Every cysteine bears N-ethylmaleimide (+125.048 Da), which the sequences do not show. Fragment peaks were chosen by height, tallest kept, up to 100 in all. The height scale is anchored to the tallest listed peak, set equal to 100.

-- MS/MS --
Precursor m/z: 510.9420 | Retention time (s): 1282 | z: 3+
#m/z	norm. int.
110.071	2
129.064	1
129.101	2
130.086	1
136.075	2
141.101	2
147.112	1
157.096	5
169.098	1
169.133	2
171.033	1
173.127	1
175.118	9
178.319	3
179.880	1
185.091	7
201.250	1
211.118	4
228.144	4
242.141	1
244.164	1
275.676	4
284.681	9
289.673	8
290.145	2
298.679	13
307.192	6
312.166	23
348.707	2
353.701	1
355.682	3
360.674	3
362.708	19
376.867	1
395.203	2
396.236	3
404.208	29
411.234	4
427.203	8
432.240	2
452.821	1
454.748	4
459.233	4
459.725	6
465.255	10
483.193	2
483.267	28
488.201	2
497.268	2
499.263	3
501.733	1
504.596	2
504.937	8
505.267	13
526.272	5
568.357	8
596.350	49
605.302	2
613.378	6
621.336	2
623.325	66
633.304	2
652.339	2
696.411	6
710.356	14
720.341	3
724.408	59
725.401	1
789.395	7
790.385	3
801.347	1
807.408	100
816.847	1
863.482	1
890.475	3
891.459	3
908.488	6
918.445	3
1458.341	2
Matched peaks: {"y1+ +R": 175.118, "y2+ +D": 290.145, "y3+ +H": 427.203, "y4+ +V": 526.272, "y5+ +P": 623.325, "y5++": 312.166, "y6+ +S": 710.356, "y6++": 355.682, "y7+ +P": 807.408, "y7++": 404.208, "y12++": 652.339, "b2+ +AR": 228.144, "b4+ +PA": 396.236, "b5+ +S": 483.267, "b6+ +L": 596.350, "b6++": 298.679, "b7+ +Q": 724.408, "b7++": 362.708, "b8++ +P": 411.234, "b9+ +S": 908.488, "b9++": 454.748, "b12++ +PVH": 621.336, "y7-H2O+": 789.395, "y7-NH3+": 790.385, "y7-H2O++": 395.203, "y8-NH3+": 918.445, "y8-H2O++": 459.233, "y8-NH3++": 459.725, "b2-NH3+": 211.118, "b5-H2O+": 465.255, "b6-H2O++": 289.673, "b7-H2O++": 353.701, "b9-H2O+": 890.475, "b9-NH3+": 891.459, "a6+": 568.357, "a7+": 696.411, "p-H2O+++": 504.937, "p-NH3+++": 505.267, "internal-PA-CO": 141.101, "internal-PS-CO": 157.096, "internal-PA": 169.098, "internal-PS": 185.091, "internal-PASLQ": 497.268, "imm H": 110.071}
Peptide candidates:
#1 ARPASLQPSPVHDR 99%
Mods: none | Chemical formula: C65H107N23O20 | Precursor mass error: -1.4 ppm | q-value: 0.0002 | Protein match: FGENESH: predicted gene_10.166 protein (FGENESH: predicted gene_10.166, A0A0K3CKJ8) | Protein's organism: Rhodotorula toruloides | Residues the ladder does not order: A1-R2, P3-A4

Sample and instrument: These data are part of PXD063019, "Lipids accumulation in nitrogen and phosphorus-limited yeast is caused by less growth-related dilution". Species listed for the study: Yarrowia lipolytica and Rhodotorula toruloides. Conditions of this sample: strain: IFO0880; material: cells; method: label-free data-dependent acquisition, Orbitrap Fusion Lumos. Digest: trypsin. Which fragmentation method? HCD.